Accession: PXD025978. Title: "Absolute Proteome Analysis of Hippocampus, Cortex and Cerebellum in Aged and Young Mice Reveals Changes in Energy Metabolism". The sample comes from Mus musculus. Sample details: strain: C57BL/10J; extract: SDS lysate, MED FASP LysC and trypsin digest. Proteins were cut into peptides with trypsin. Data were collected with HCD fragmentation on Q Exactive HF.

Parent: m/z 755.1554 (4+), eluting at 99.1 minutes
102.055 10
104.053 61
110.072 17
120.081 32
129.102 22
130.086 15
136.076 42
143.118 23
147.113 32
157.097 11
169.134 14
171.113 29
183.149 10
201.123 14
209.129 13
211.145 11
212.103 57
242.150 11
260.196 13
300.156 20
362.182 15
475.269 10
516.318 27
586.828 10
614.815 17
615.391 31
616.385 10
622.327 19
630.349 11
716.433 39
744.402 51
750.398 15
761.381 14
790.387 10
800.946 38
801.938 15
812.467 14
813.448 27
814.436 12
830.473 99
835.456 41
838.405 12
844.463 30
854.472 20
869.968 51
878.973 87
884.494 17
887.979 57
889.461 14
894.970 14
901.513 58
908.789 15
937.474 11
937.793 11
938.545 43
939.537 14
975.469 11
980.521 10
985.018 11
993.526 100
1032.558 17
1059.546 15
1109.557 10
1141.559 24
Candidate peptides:
- GLVNDLARVPHSLDLSSPNMANTVNAALK, probability 99%
Molecular formula: C129H217N39O42S; Monoisotopic mass: 3016.5764 Da; Precursor error: +5.3 ppm; Share of listed intensity explained: 69%; Species: Mus musculus; Measured neutral mass: 3016.592 Da; Residues the ladder does not order: G1-L2, V3-V9, P10-H11, L13-D14, P18-N19, N25-A27
Marked peaks: 104.053 immonium M; 110.072 immonium H; 129.102 y1-H2O+; 130.086 y1-NH3+; 143.118 a2+; 147.113 y1+; 171.113 b2+; 201.123 int SL; 212.103 int PN; 260.196 y2+; 300.156 int DLA; 516.318 y5+; 586.828 b11++; 615.391 y6+; 622.327 y12++; 630.349 b12++; 716.433 y7+; 744.402 b14++; 800.946 b15++; 812.467 y8-H2O+; 813.448 y8-NH3+; 830.473 y8+; 835.456 b16-H2O++; 844.463 b16++; 878.973 b17-H2O++; 884.494 y9-NH3+; 887.979 b17++; 901.513 y9+; 938.545 b9+; 985.018 b19-NH3++; 993.526 b19++; 1032.558 y10+